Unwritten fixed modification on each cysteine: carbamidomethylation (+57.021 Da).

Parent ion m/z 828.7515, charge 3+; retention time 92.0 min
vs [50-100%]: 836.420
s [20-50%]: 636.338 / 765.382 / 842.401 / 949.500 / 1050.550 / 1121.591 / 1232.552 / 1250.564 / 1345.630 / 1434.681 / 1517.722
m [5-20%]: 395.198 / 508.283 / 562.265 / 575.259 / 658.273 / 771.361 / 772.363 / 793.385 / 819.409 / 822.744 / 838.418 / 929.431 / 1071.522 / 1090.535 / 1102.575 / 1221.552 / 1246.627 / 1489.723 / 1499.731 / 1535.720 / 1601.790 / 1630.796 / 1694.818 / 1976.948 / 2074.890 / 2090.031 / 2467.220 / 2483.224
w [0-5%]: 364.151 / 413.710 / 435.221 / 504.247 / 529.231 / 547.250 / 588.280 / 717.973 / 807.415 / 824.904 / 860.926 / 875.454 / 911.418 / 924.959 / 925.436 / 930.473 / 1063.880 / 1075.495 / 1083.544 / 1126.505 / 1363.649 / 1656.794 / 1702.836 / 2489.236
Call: VEHYEIASYGTLATLAEQLGYR
Confidence: 99%
Error: -0.2 ppm | From protein: Protein YciF (yciF, P21362) | Residues: 109-130
Explained peaks:
y3	395.198
y4	508.283
y5	636.338
y6	765.382
y7	836.420
y8	949.500
y9	1050.550
y10	1121.591
b4	529.231
b5	658.273
b6	771.361
b7	842.401
b8	929.431
b10^2	575.259
b11	1250.564
b12	1363.649
b13	1434.681
b14	1535.720
b15^2	824.904
b17^2	924.959
b18	1976.948
b19	2090.031
b8-H2O	911.418
b11-H2O	1232.552
b12-H2O	1345.630
b14-H2O	1517.722
b15-H2O	1630.796
parent-H2O^3	822.744
internal-IASY	435.221

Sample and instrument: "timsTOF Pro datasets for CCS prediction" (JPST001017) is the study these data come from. The sample under study is from Escherichia coli. The digest was prepared with trypsin. Note that the instrument was timsTOF Pro.